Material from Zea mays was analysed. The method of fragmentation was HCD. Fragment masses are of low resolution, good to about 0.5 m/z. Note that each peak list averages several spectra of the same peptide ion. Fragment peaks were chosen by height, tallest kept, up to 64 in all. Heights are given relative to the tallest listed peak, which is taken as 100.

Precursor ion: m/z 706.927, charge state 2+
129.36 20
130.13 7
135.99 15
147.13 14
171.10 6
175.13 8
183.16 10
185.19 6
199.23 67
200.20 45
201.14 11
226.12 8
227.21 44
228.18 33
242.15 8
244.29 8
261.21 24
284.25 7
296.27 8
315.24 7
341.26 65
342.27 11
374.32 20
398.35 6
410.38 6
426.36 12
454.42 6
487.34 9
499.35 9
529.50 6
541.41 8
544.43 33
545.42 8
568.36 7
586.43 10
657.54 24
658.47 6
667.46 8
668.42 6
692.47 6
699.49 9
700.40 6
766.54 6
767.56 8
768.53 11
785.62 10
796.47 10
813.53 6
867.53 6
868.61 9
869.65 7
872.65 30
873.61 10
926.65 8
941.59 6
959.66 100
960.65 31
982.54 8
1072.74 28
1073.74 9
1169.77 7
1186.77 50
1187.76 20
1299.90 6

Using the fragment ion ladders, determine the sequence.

From precursor m/z 706.927 and charge 2+, the neutral mass comes to 1411.839 Da.

y ions in order from the C-terminus, measured from water plus a proton (19.018):
y1 147.13: +128.11 = K/Q
y2 261.21: +114.08 = N
y3 374.32: +113.11 = L/I
y4 487.34: +113.02 = L/I
y5 544.43: +57.09 = G
y6 657.54: +113.11 = L/I
y7 785.62: +128.08 = K/Q
y8 872.65: +87.03 = S
y9 959.66: +87.01 = S
y10 1072.74: +113.08 = L/I
y11 1186.77: +114.03 = N
y12 1299.90: +113.13 = L/I
Remaining mass between the last y ion and MH+: 112.95 = L/I

Series: b; read from: N-terminus; start: a proton (1.007):
b2 227.21: +226.20 = a gap (could be E + P, or L/I + L/I, in either order)
b3 341.26: +114.05 = N
b4 454.42: +113.16 = L/I
b5 541.41: +86.99 = S
b(n) 926.65: +385.24 = a gap, not read here

Answer: the peptide is ILNISSQLGLLNK, with calculated mass 1411.840 Da. The ladders do not distinguish L from I or K from Q.

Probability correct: 99%
Identified fragments: y1 at 147.13, a2 at 199.23, b2 at 227.21, y2-NH3 at 244.29, y2 at 261.21, b3 at 341.26, y3 at 374.32, a4 at 426.36, b4 at 454.42, y4 at 487.34, b5 at 541.41, y5 at 544.43, y5 isotope at 545.42, y6 at 657.54, y6 isotope at 658.47, y7-H2O at 767.56, y7-NH3 at 768.53, y7 at 785.62, y8 at 872.65, y8 isotope at 873.61, b9 at 926.65, y9-H2O at 941.59, y9 at 959.66, y9 isotope at 960.65, y10 at 1072.74, y10 isotope at 1073.74, y11-NH3 at 1169.77, y11 at 1186.77, y11 isotope at 1187.76, y12 at 1299.90